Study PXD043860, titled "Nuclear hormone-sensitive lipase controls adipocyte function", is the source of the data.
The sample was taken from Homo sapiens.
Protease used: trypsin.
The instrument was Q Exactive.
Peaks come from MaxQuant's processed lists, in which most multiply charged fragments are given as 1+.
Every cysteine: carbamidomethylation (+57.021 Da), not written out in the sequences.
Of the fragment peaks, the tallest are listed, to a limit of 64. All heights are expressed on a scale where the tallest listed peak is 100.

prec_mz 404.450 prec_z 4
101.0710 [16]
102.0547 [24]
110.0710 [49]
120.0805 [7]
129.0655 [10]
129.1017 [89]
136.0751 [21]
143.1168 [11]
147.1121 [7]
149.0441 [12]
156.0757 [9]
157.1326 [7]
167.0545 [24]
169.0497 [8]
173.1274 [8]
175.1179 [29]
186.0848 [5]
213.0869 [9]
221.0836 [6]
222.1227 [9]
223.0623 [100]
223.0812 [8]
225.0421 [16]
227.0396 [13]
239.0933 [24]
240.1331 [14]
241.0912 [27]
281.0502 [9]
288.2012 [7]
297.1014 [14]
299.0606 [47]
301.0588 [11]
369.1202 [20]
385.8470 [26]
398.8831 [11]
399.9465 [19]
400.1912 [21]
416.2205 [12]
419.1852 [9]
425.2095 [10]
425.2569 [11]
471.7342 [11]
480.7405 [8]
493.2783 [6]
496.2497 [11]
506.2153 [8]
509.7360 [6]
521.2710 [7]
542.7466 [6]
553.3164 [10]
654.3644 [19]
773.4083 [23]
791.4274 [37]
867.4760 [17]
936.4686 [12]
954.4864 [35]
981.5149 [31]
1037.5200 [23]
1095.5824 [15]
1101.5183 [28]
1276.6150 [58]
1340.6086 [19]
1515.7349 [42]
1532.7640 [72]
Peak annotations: 110.0710: imm. H, 791.4274: y6, 954.4864: y7, 175.1179: y1, 1101.5183: y8, 102.0547: a1, 773.4083: y6-18, 1037.5200: y8-64, 400.1912: prec-17(4+), 136.0751: imm. Y, 399.9465: prec-18(4+), 654.3644: y5, 1340.6086: y11-17, 101.0710: imm. Q, 240.1331: b2-18, 936.4686: y7-18, 425.2569: y3, 496.2497: b5-18, 425.2095: b4-18, 553.3164: y4, 288.2012: y2, 542.7466: y8-17(2+)
First choice: EKQGAM(+15.99)YHTQHLR (99%)
PTMs: oxidation on M6; Theoretical neutral mass: 1613.7733 Da; Protein match: Tensin-1 (TNS1, Q9HBL0); Protein positions: 577-589; Organism: Homo sapiens; Observed mass: 1613.771 Da